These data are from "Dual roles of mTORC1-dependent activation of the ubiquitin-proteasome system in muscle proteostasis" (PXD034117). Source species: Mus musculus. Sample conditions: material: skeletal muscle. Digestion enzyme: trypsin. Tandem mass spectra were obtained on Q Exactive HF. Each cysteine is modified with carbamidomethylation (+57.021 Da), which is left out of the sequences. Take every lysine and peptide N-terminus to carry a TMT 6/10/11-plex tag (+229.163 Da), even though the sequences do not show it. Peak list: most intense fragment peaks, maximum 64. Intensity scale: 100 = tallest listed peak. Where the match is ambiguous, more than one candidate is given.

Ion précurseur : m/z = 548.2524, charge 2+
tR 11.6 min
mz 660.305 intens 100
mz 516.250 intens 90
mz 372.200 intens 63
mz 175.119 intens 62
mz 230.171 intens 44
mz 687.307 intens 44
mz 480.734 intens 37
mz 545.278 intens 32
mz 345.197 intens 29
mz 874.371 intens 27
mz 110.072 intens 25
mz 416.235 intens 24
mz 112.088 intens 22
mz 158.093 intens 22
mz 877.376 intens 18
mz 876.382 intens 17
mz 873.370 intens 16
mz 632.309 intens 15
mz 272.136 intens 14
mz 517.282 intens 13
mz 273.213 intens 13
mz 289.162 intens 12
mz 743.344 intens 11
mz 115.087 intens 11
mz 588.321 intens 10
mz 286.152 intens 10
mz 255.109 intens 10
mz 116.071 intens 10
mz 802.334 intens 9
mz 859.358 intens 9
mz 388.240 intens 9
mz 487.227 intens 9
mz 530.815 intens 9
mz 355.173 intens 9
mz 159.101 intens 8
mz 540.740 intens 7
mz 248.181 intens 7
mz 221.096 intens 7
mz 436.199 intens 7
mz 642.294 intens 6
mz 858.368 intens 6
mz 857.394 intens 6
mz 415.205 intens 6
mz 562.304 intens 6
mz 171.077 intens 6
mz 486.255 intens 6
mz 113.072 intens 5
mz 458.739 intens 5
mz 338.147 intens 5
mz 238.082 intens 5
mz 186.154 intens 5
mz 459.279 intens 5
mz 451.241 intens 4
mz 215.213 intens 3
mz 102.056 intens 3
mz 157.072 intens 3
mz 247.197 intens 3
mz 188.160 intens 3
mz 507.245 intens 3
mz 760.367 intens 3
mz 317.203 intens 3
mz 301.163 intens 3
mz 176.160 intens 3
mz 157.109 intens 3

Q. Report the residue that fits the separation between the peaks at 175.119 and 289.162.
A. The separation is 114.043, consistent with asparagine (N) at residue mass 114.043.

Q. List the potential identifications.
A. DAEDM[Oxidation]NR (0.99)

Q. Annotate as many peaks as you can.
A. 102.06: imm E, 112.09: imm R-NH3, 157.11: y1-H2O, 158.09: y1-NH3, 175.12: y1, 230.17: whole tag, 272.14: y2-NH3, 289.16: y2, 317.20: a1, 345.20: b1, 372.20: y3-CH4SO, 388.24: a2, 416.24: b2, 436.20: y3, 487.23: y4-CH4SO, 516.25: prec-CH4SO²⁺, 517.28: a3, 545.28: b3, 632.31: a4, 642.29: b4-H2O, 660.31: b4, 687.31: y6-CH4SO, 743.34: b5-CH4SO